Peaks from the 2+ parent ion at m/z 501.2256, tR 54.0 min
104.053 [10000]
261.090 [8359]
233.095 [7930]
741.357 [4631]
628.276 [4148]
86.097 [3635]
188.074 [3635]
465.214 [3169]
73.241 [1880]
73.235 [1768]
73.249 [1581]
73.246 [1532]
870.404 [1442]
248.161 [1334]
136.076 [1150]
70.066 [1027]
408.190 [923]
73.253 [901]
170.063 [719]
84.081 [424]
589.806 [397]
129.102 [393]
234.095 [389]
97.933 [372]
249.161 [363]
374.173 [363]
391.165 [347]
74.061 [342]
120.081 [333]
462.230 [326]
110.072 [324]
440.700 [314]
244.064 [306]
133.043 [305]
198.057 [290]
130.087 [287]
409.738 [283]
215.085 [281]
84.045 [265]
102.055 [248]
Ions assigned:
  248.16 y2
  408.19 y3
  465.21 y4
  628.28 y5
  741.36 y6
  870.40 y7
  261.09 b2
  374.17 b3
  129.10 y1-H2O
  130.09 y1-NH3
  391.17 y3-NH3
  233.10 a2
  74.06 T immonium
  84.05 E-H2O immonium
  84.08 K-NH3 immonium
  86.10 L/I immonium
  102.06 E immonium
  104.05 M immonium
  133.04 C(cam) immonium
  136.08 Y immonium
Sequences that fit:
1) MELYGC(+57.02)TK, 99%
Elemental formula: C42H68N10O14S2
Mass error: +0.9 ppm
Intensity explained: 74%
Backbone bonds with an ion: 6 of 7
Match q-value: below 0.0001
From protein: Uncharacterized protein (NEMVEDRAFT_v1g247592, A7SV43)
Protein positions: 795-802
Species: Nematostella vectensis
Precursor neutral mass: 1000.437 Da
Order not shown by the fragments: T7-K8

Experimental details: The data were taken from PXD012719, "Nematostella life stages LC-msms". The origin of the sample is Nematostella vectensis. The digestion used trypsin. For these measurements the instrument was Q Exactive and fragmentation was done by HCD.